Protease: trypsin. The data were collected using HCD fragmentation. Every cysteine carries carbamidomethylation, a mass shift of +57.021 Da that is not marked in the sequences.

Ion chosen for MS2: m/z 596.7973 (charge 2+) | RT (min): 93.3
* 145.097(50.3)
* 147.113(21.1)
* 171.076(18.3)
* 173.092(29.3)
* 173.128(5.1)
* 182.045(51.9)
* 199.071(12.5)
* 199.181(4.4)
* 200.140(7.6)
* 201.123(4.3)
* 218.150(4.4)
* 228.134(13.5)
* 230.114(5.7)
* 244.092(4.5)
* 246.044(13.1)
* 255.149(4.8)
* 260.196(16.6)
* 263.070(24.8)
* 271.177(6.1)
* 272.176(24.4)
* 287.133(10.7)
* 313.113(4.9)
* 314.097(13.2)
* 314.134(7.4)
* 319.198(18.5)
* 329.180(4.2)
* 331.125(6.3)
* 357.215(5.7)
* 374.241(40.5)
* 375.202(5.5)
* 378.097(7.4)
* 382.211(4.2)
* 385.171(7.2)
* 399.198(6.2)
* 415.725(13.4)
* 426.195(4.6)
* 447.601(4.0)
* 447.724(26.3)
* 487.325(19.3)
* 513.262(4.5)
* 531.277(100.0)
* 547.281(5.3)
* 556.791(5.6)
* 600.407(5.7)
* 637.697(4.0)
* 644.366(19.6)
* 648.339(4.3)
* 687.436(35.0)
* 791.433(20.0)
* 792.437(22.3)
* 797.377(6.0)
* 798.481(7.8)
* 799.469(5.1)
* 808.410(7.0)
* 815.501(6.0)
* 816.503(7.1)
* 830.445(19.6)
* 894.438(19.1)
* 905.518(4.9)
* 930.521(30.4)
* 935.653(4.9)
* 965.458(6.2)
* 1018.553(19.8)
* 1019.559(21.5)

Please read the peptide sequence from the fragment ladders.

At charge 2+, a precursor m/z of 596.7973 gives a neutral mass of 1191.580 Da.

y ladder (C-terminus first), start = water + proton (19.018):
y1 147.113: +128.095 = K
y2 260.196: +113.083 = L/I
y3 374.241: +114.045 = N
y4 487.325: +113.084 = L/I
y5 600.407: +113.082 = L/I
y6 687.436: +87.029 = S
y7 815.501: +128.065 = Q
y8 930.521: +115.020 = D
Taking the last y ion from MH+ leaves 262.07 = possibly D + M(+15.99), or M + M

b ladder as read from the N-terminus, with a proton (1.007) as the base:
b2 263.070: +262.063 = possibly D + M(+15.99), or M + M
b3 378.097: +115.027 = D

These steps get as far as <gap 262.063>DQSLLNLK, leaving the gaps open. Each L may be isoleucine.

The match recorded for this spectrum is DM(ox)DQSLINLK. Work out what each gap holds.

262.063: DM(ox), 262.062 by calculation
The whole peptide comes to 1191.581 Da, against 1191.580 measured.

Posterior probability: 99%
Marked peaks:
147.113  y1
199.071  b2-CH4SO
260.196  y2
263.070  b2
313.113  internal DQS-H2O
314.097  b3-CH4SO
329.180  internal QSL
331.125  internal DQS
357.215  y3-NH3
374.241  y3
378.097  b3
487.325  y4
600.407  y5
687.436  y6
798.481  y7-NH3
815.501  y7
930.521  y8
Looks chimeric with: TAGGLFIPDTAK, 2+, precursor 595.82. Ions: b2 173.092, y2 218.150, b3 230.114, b4 287.133, y3 319.198, y5 531.277, y6 644.366, y7 791.433, y10 1018.553